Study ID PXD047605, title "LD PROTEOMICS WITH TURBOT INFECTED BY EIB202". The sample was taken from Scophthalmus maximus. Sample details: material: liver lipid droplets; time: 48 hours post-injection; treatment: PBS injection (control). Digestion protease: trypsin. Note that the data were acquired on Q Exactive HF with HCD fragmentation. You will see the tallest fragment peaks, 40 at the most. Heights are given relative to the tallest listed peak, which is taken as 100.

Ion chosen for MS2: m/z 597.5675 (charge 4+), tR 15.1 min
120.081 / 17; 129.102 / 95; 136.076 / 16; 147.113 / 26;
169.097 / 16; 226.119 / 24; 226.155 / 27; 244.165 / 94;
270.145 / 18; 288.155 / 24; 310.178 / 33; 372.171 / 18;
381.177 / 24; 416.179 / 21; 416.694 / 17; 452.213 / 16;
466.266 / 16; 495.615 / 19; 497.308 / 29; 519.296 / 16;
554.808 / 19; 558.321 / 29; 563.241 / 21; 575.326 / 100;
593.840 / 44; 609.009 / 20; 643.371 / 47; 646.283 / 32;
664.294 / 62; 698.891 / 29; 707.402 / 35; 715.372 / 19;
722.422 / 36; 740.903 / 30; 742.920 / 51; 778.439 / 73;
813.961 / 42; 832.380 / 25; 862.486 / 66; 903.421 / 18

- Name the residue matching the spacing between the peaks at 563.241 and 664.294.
  The difference is 101.053, which corresponds to threonine (T), residue mass 101.048.

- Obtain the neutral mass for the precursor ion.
  2386.241 Da. Working: subtract the proton mass 1.00728 from the m/z, then multiply by 4.

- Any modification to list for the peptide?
  No.

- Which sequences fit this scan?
  1. GDKDFTPAAAQVAHQKPQPGVPK - 99%

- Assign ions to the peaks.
  imm(F) 120.081; y1-H2O 129.102; y1 147.113; internal PA 169.097; internal PQ 226.119; y2-H2O 226.155; y2 244.165; internal TPA 270.145; b7-H2O²⁺ 372.171; b7²⁺ 381.177; b4 416.179; b8²⁺ 416.694; b9²⁺ 452.213; y14³⁺ 495.615; y5 497.308; y15³⁺ 519.296; y10²⁺ 558.321; b5 563.241; y17³⁺ 575.326; y11²⁺ 593.840; y18³⁺ 609.009; y12²⁺ 643.371; b6-H2O 646.283; b6 664.294; y13-NH3²⁺ 698.891; y13²⁺ 707.402; b21³⁺ 715.372; y7 722.422; y14²⁺ 742.920; y15²⁺ 778.439; y16²⁺ 813.961; b8 832.380; y17²⁺ 862.486; b9 903.421

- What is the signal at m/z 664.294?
  The peak at m/z 664.294 belongs to b6, i.e. the first 6 residues (GDKDFT), charge 1+.

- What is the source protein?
  Death-associated protein (DAP, A0A2U9CW29), residues 71 to 93.

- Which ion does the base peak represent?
  m/z 575.326 represents y17³⁺, namely the last 17 residues (PAAAQVAHQKPQPGVPK), charge 3+.

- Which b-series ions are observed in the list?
  b4, b5, b6, b7, b8, b9 and b21.